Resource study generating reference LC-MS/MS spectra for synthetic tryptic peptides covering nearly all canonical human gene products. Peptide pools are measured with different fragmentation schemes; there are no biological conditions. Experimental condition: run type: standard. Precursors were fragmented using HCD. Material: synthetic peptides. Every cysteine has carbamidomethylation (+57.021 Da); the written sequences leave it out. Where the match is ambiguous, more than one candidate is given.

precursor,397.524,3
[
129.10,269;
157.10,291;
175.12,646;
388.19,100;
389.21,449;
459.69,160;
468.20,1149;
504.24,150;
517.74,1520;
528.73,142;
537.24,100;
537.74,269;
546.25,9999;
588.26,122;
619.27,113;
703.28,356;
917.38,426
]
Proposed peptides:
* VGVCRDDVDR: 0.99
PTMs: only the fixed ones | Elemental formula: C46H79N17O18S | Calculated monoisotopic mass: 1189.5510 Da | Matched intensity: 94% | Bonds covered: 8 of 9 | Measured neutral mass: 1189.550 Da | Order not fixed by the main ion series: V8-D9
Fragment ions:
[
129.10,269 a2+;
157.10,291 b2+;
175.12,646 y1+;
388.19,100 y6++;
389.21,449 y3+;
459.69,160 y7-NH3++;
468.20,1149 y7++;
504.24,150 y4+;
517.74,1520 y8++;
528.73,142 none;
537.24,100 y9-H2O++;
537.74,269 y9-NH3++;
546.25,9999 y9++;
588.26,122 none;
619.27,113 y5+;
703.28,356 none;
917.38,426 none
]